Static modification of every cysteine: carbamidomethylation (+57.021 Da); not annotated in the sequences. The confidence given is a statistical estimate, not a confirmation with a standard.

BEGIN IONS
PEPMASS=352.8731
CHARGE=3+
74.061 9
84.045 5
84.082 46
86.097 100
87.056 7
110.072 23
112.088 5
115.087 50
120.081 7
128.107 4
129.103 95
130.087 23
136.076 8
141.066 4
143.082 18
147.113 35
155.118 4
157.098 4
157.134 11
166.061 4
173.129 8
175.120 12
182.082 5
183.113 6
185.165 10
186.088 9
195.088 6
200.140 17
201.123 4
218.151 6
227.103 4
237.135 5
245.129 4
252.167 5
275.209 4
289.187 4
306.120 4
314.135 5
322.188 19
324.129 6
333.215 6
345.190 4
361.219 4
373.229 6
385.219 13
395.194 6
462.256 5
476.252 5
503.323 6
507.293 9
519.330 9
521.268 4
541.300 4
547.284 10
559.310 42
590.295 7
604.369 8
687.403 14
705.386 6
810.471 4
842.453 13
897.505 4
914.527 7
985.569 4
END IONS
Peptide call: AANLKPESVK, 99%
Modifications: none
Formula: C46H81N13O15
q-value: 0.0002
Precursor neutral mass: 1055.597 Da
Residues the ladder does not order: N3-L4, S8-V9
Annotated peaks:
147.11,y1
74.06,y1²⁺
333.22,y3
462.26,y4
559.31,y5
687.40,y6
914.53,y8
985.57,y9
143.08,b2
129.10,y1-H2O
130.09,y1-NH3
541.30,y5-H2O
897.51,y8-NH3
115.09,a2
314.14,internal-PES
84.05,imm(E-H2O)
84.08,imm(K-NH3)
86.10,imm(L/I)
87.06,imm(N)

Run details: Taxonomy: Streptomyces rimosus subsp. rimosus. Experimental condition: material: cells. Digestion of the proteins employed trypsin. The experiment used Q Exactive HF as its mass spectrometer. Fragments with a clear isotope pattern were recalculated as singly charged ions.